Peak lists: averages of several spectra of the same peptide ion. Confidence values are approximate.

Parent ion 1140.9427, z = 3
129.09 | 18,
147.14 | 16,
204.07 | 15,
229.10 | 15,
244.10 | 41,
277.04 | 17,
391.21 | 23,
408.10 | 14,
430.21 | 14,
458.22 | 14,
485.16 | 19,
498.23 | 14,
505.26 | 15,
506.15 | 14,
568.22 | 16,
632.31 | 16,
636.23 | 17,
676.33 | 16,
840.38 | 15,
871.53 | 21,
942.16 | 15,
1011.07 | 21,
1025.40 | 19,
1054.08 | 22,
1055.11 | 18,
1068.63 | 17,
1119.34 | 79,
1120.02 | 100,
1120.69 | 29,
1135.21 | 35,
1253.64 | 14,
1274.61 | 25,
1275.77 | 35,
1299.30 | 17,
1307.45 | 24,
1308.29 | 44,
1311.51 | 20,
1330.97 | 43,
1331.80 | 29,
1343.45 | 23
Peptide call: IFSHM[Oxidation]KPN[Deamidated]SILGLSHGFLLGHLQSLGLDFPK
Probability: 0.90
Modified residues: oxidation on M5 and deamidation on N8 | Calculated monoisotopic mass: 3419.8064 Da
Peak labels: 147.14 [y1]; 244.10 [y2]; 391.21 [y3]; 676.33 [y6]; 1311.51 [y12]; 871.53 [y16^2]; 1068.63 [y20^2]; 1330.97 [y25^2]; 1025.40 [y28^3]; 485.16 [b4]; 632.31 [b5]; 1011.07 [b28^3]; 129.09 [y1-18]; 840.38 [b15^2 or b7-17]; 1135.21 [p-18^3]

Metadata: The biological source of the sample is Zea mays. Fragmentation used: HCD. The fragment scans are low resolution (about ±0.5 m/z).